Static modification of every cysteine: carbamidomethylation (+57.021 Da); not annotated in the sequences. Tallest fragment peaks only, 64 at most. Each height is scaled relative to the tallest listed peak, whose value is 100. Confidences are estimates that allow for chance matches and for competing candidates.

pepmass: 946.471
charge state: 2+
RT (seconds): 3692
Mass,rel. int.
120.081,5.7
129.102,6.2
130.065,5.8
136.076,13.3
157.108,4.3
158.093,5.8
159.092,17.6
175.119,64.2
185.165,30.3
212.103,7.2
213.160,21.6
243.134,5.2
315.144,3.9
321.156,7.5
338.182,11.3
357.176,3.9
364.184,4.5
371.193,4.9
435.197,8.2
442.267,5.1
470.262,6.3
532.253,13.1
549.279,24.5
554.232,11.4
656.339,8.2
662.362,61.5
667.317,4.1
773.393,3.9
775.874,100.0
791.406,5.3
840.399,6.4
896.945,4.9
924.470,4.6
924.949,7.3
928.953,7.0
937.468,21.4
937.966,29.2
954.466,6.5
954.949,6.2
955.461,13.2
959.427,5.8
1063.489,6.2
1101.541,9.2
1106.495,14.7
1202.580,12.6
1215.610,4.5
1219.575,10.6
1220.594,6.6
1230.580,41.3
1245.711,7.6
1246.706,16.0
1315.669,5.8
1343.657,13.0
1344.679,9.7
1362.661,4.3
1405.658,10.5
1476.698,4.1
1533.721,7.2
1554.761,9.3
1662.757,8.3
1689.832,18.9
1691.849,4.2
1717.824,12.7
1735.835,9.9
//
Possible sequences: not identified
Neutral mass: 1890.927 Da

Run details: The specimen is from Bos taurus. Recorded for this sample: material: lens cortex (laser capture microdissected). Digested with trypsin. Spectra were acquired by HCD fragmentation; the instrument was Q Exactive Plus.